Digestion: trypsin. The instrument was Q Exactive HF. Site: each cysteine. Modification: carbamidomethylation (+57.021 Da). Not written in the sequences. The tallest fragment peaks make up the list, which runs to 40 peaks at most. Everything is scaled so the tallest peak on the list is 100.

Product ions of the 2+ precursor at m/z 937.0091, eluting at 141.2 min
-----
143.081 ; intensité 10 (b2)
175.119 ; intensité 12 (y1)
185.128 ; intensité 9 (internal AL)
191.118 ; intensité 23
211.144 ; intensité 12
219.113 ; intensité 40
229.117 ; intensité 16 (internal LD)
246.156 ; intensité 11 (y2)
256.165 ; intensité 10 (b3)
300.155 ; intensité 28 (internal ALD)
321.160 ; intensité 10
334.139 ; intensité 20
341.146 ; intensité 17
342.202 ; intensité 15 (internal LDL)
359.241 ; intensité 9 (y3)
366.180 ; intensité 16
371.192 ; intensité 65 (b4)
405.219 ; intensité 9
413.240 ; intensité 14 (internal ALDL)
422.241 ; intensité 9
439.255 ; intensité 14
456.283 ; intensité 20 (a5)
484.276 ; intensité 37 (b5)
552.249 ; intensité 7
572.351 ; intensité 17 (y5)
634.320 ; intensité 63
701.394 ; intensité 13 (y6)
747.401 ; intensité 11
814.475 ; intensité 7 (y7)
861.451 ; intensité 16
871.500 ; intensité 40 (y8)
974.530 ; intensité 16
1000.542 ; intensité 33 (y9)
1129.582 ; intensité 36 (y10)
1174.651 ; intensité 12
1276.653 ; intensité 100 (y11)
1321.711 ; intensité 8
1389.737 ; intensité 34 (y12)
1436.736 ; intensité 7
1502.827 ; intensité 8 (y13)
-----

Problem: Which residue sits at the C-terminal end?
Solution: That is arginine (R).

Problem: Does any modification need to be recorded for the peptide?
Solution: No, there is none to report.

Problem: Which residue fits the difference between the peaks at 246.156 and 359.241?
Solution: That is a gap of 113.085, so it matches leucine or isoleucine (L/I) (residue mass 113.084).

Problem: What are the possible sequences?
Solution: AALDLIFEEGLENVIAR, probability 0.99
Further peaks fit a co-eluting peptide: FAFADFSLLNLPDQFK [z=2] - b2 (219.113) | b3 (366.180) | y3 (422.241) | b5 (552.249) | y5 (634.320) | y6 (747.401) | y7 (861.451) | y8 (974.530) | y10 (1174.651) | y11 (1321.711) | y12 (1436.736)